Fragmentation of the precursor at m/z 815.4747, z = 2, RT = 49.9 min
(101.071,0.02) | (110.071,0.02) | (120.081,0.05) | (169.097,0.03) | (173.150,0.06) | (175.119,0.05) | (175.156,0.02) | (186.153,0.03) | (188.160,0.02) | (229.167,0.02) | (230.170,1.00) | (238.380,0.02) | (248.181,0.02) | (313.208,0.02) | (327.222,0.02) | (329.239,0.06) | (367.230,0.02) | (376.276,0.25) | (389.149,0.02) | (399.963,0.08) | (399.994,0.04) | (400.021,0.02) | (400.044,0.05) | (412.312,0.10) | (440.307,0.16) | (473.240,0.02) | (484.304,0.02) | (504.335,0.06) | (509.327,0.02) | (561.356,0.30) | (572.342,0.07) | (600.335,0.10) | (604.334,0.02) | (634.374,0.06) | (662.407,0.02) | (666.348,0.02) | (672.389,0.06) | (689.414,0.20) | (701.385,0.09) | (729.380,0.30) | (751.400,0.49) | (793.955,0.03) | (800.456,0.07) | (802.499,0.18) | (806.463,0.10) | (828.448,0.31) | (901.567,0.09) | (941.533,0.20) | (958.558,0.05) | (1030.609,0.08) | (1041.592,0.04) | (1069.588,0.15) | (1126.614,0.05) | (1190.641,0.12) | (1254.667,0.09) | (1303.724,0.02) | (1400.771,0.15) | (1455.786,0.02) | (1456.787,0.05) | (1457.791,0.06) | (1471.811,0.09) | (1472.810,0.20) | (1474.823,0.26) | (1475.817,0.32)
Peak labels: {"y1 +K[TMT6plex]": 376.276, "y2 +Q": 504.335, "y3 +G": 561.356, "y4 +Q": 689.414, "y5 +L": 802.499, "y6 +V": 901.567, "y7 +E": 1030.609, "y8 +C[Carbamidomethyl]": 1190.641, "y9 +L": 1303.724, "b1 +[TMT6plex]-P": 327.222, "b2 +L": 440.307, "b3 +C[Carbamidomethyl]": 600.335, "b4 +E": 729.380, "b5 +V": 828.448, "b6 +L": 941.533, "b7 +Q": 1069.588, "b8 +G": 1126.614, "b9 +Q": 1254.667, "y4-NH3": 672.389, "a2": 412.312, "a3": 572.342, "a4": 701.385, "a5": 800.456, "a7": 1041.592, "prec-H2O++": 806.463, "int C[Carbamidomethyl]EV": 389.149, "Q immonium": 101.071, "whole tag": 230.170}
Proposed peptides:
1. [TMT6plex]-PLC[Carbamidomethyl]EVLQGQK[TMT6plex] (99%)
PTMs: a TMT 6/10/11-plex tag on the N-terminus, carbamidomethylation on C3 and a TMT 6/10/11-plex tag on K10
Formula: C66[13C]8H126N16[15N]2O20S
Calculated monoisotopic mass: 1628.9326 Da
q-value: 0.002

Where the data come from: The sample analysed here came from Rattus norvegicus. Thermal proteome profiling is applied to tissues from animals dosed with the histone deacetylase inhibitor panobinostat, and to whole blood, to map proteome-wide thermal stability and organ-specific target and off-target engagement. Samples heated across a temperature range are multiplexed with TMT10 labels, so each run holds several temperature points. The protease used was trypsin. MS instrument: Q Exactive | fragmentation: HCD.